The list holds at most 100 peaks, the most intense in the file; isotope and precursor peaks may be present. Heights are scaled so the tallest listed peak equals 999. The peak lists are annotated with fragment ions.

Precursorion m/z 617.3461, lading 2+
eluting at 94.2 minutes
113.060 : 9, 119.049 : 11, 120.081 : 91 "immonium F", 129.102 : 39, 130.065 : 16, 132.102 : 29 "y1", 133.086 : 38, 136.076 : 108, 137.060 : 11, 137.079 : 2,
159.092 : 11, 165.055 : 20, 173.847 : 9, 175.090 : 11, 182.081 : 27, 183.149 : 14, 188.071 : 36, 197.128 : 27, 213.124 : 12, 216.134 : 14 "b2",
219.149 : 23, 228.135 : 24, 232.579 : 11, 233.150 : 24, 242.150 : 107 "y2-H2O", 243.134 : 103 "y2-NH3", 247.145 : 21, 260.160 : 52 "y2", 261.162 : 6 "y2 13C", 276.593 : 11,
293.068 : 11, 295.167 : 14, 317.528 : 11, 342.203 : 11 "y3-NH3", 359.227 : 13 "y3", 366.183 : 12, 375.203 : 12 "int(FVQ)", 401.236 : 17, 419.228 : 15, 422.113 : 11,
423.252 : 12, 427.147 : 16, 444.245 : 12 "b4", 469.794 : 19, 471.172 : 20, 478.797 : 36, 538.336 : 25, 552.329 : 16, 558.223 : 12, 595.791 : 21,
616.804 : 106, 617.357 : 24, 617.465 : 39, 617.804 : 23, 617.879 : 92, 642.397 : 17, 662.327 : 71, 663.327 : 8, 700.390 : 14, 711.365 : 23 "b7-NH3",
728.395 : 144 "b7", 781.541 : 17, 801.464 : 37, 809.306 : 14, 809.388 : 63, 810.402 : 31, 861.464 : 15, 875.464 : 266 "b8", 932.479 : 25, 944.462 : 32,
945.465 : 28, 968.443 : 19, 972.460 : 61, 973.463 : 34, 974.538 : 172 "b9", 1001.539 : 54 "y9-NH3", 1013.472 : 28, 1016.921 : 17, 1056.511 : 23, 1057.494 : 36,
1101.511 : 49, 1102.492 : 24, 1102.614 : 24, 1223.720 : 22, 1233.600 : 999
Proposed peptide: KSIDNGIFVQL (prob. 99%)
Precursor error: +0.9 ppm
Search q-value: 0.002
Protein match: Syntenin-1 (SDCBP, O00560)
Location: 130-140
Protein's organism: Homo sapiens
Order taken from the database: K1-S2, I3-D4, N5-I7

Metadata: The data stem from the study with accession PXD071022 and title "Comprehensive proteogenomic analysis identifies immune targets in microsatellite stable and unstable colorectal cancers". The biological material was derived from Homo sapiens. Recorded for this sample: material: primary tumor tissue (colon); clinical group: colorectal adenocarcinoma; extract: HLA class I peptides (W6/32 immunoprecipitation). No digest: the peptides were measured without adding a protease. MS used: Orbitrap Ascend.